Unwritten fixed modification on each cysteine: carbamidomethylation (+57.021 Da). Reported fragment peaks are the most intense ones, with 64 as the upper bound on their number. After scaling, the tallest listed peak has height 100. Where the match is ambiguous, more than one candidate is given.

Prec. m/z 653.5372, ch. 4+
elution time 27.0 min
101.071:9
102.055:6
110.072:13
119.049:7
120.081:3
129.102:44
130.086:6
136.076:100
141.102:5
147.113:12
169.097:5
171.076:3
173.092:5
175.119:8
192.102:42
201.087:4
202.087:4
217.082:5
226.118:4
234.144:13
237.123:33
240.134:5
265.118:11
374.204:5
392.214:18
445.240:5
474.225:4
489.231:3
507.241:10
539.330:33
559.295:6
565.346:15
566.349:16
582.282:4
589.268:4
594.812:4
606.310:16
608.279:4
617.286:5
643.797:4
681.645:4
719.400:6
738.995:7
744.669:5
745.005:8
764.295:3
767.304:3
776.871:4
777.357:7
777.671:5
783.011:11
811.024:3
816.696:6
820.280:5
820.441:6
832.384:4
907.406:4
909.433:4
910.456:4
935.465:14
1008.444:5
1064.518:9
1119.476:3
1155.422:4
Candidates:
1. YTDGDQNHQSGSEKEDTIVDGTSK	90%
Formula: C105H163N31O47 | Precursor error: -4.6 ppm | Bonds covered: 14 of 23 | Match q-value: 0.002 | Source protein: Pseudouridylate synthase PUS7L (PUS7L, Q9H0K6) | Residues: 94-117 | Protein's organism: Homo sapiens | Order taken from the database: G4-N7, H8-Q9, S10-K14, G21-T22
Matched peaks:
immonium Q	101.071
immonium E	102.055
immonium H	110.072
y1-H2O	129.102
y1-NH3	130.086
immonium Y	136.076
y1	147.113
int. TD	217.082
y2	234.144
a2	237.123
b2	265.118
y4-H2O	374.204
y4	392.214
y5	507.241
y6	606.310
y7	719.400
y21+++	744.669
y21+++ 13C	745.005
y15++	776.871
y22+++	783.011
y23+++	816.696
y8	820.441
y16-NH3++	832.384
y17++	909.433
y9	935.465
y10	1064.518

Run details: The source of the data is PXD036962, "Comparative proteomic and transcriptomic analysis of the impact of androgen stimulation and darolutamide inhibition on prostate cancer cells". Sample organism: Homo sapiens. Experimental condition: strain: VCaP; material: prostate cancer cell line. Proteins were digested with trypsin. The spectra come from Q Exactive Plus, and fragmentation was by HCD.